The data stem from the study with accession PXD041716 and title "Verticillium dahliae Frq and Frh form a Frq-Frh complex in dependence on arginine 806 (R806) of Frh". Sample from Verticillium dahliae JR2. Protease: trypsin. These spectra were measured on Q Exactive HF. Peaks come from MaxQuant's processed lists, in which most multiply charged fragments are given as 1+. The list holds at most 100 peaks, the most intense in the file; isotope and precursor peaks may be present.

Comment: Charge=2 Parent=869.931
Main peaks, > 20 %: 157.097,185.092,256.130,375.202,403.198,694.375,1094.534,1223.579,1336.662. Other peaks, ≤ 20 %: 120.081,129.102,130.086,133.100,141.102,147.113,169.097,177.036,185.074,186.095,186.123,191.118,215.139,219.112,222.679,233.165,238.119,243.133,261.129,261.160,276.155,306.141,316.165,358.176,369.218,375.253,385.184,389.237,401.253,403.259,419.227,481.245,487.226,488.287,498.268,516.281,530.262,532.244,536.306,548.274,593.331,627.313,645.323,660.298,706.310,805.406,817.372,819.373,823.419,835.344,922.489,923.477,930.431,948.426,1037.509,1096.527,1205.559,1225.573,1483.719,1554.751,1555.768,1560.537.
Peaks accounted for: 147.113 (y1), 276.155 (y2), 389.237 (y3), 536.306 (y4), 593.331 (y5), 694.375 (y6), 823.419 (y7), 922.489 (y8), 1037.509 (y9), 1094.534 (y10), 1223.579 (y11), 1336.662 (y12), 1483.719 (y13), 185.092 (b2), 256.130 (b3), 403.198 (b4), 516.281 (b5), 645.323 (b6), 817.372 (b8), 129.102 (y1-H2O), 130.086 (y1-NH3), 805.406 (y7-H2O), 1205.559 (y11-H2O), 238.119 (b3-H2O), 385.184 (b4-H2O), 498.268 (b5-H2O), 627.313 (b6-H2O), 157.097 (a2), 375.202 (a4), 488.287 (a5), 141.102 (PA-CO internal), 169.097 (PA internal), 191.118 (AF-CO internal), 215.139 (IE-CO internal), 219.112 (AF internal), 233.165 (FI-CO internal), 243.133 (IE internal), 261.160 (FI internal), 316.165 (PAF internal), 419.227 (TGFI internal), 120.081 (F immonium), 186.095 (b2 M+1)
Shortlist:
* SPAFIEGDVETGFIEK [99%]
Modified residues: none | Explained intensity: 91% | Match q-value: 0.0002 | Organism: Verticillium dahliae | Neutral mass: 1737.847 Da | Order not shown by the fragments: S1-P2